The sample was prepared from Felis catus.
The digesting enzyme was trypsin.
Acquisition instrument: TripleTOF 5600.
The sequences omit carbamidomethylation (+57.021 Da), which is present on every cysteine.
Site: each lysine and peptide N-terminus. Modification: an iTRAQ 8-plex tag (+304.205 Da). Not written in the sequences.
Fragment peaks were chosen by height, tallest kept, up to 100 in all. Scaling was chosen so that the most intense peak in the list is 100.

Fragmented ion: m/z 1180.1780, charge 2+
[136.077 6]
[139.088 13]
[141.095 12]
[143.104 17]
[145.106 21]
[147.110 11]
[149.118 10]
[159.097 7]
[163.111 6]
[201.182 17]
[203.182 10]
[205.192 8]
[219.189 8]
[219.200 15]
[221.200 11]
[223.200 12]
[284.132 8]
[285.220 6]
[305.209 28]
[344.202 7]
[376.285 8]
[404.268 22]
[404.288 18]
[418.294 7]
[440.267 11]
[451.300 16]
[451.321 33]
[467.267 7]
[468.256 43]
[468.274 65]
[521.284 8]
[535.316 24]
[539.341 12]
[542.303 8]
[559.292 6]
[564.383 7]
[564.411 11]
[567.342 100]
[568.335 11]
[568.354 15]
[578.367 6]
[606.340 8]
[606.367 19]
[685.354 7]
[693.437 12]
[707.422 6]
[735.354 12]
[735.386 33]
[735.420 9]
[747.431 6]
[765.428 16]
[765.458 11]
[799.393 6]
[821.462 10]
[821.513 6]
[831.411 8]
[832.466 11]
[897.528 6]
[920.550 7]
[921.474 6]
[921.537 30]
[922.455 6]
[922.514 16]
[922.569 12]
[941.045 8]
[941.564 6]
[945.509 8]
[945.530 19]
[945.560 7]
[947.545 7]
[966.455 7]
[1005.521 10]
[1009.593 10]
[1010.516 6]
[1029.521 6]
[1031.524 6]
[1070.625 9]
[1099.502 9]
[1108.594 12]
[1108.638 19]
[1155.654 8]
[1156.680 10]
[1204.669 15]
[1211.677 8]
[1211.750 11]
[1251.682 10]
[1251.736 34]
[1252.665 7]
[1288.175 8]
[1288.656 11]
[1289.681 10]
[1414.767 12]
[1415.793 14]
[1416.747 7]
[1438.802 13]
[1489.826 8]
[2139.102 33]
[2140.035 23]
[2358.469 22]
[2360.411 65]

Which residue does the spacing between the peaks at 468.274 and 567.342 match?
Measured gap 99.068 versus residue mass 99.068: a match to valine (V).

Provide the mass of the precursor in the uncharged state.
2358.341 Da = 2 × (m/z − 1.00728).

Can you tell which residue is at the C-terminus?
Lysine [K].

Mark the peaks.
- 136.077: imm. Y
- 451.321: y1
- 468.274: b1
- 539.341: a2
- 542.303: PTPFV internal
- 559.292: PYAVQ internal
- 564.411: y2
- 567.342: b2
- 693.437: y3
- 747.431: b4-H2O
- 765.458: b4
- 821.513: y4
- 1108.638: b7
- 1251.736: y8

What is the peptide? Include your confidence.
#1 YVPTPFVPYAVQELK (prob. 99%)

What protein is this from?
Phosphoglucomutase 2 like 1 (PGM2L1, A0ABI7YCV8), residues 186 to 200.

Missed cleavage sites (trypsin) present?
It has none.

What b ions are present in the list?
b1, b2, b4 and b7.

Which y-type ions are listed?
y1, y2, y3, y4 and y8.